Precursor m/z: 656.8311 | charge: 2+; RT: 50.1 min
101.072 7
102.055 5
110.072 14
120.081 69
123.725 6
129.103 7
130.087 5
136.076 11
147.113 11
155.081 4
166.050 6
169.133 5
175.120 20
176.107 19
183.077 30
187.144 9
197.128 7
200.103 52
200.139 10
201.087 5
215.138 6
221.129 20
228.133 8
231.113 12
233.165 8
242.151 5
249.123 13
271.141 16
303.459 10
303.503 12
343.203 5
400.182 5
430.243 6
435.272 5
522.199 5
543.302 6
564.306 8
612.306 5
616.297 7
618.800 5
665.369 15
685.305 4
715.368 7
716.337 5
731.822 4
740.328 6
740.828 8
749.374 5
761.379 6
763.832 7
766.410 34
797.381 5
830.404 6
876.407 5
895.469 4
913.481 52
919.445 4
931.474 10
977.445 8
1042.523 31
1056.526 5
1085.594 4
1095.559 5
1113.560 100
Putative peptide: AQAEFTTEFLR, 99%
Calculated mass: 1311.6459 Da
Share of listed intensity explained: 62%
Bond coverage: 7 of 10
Protein: Secretory carrier-associated membrane protein (Scamp, Q9NHD7)
Measured neutral mass: 1311.648 Da
Matched peaks: 175.120 y1; 435.272 y3; 665.369 y5; 766.410 y6; 913.481 y7; 1042.523 y8; 1113.560 y9; 200.103 b2; 271.141 b3; 400.182 b4; 895.469 y7-H2O; 1095.559 y9-H2O; 612.306 y10-H2O++; 183.077 b2-NH3; 201.087 int AE; 221.129 int FT-CO; 231.113 int FT-H2O; 249.123 int FT; 101.072 immonium Q; 102.055 immonium E; 120.081 immonium F

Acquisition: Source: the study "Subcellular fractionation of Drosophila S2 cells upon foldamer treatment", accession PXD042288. This one is from Drosophila melanogaster. Sample details: material: cultured cells; medium: Schneider's Drosophila medium; time: 48 h. Proteins were digested with trypsin. These are HCD spectra acquired on Q Exactive HF.